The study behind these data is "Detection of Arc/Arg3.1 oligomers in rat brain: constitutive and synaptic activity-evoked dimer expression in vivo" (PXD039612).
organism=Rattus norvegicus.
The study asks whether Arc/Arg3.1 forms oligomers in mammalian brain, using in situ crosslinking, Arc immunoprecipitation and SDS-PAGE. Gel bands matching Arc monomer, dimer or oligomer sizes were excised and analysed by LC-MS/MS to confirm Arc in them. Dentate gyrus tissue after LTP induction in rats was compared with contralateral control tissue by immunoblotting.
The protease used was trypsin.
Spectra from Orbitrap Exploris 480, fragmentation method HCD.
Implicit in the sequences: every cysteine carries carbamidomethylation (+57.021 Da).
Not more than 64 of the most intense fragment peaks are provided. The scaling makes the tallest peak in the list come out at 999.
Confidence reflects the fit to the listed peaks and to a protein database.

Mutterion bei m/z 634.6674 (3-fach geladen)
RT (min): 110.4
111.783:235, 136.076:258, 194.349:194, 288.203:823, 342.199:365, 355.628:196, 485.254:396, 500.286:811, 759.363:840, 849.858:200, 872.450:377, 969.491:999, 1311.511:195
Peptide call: DSYIEVLLPLGSDPDLR (confidence 90%)
PTMs: none
Formula: C85H136N20O29
Backbone bonds with an ion: 5 of 16
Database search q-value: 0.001
Source protein: Acyl-CoA thioesterase 9 (Acot9, F7ETS0)
Residues: 84-100
Protein's organism: Rattus norvegicus
Precursor neutral mass: 1900.980 Da
Stretches of unproven order: D1-L8, G11-D13, P14-D15, L16-R17
Matched peaks: y9 at 969.491, y7 at 759.363, y2 at 288.203, y4 at 500.286, y9(2+) at 485.254, y8 at 872.450, imm. Y at 136.076